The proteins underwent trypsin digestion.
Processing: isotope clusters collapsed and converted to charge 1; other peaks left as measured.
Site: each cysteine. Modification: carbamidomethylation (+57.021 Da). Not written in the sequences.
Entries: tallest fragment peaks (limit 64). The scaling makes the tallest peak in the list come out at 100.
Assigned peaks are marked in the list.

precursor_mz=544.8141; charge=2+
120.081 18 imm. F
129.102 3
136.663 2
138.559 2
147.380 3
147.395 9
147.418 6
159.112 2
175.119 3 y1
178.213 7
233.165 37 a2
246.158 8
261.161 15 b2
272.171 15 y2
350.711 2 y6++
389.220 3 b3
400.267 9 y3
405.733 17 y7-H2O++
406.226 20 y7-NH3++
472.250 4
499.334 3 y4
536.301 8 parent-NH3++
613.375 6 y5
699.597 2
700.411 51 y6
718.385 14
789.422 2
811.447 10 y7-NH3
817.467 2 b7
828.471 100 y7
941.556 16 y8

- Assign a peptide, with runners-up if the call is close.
  FLQSNVKPR
Confidence: very high, 99%

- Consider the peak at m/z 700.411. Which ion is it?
  The annotation at m/z 700.411 is y6, which stands for the last 6 residues (SNVKPR), charge 1+.

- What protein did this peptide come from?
  Uncharacterized protein LOC113505135 (LOC113505135, A0A7E5WSA1, Trichoplusia ni), residues 400 to 408.

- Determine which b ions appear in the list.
  b2, b3 and b7.

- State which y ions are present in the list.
  y1, y2, y3, y4, y5, y6, y7 and y8.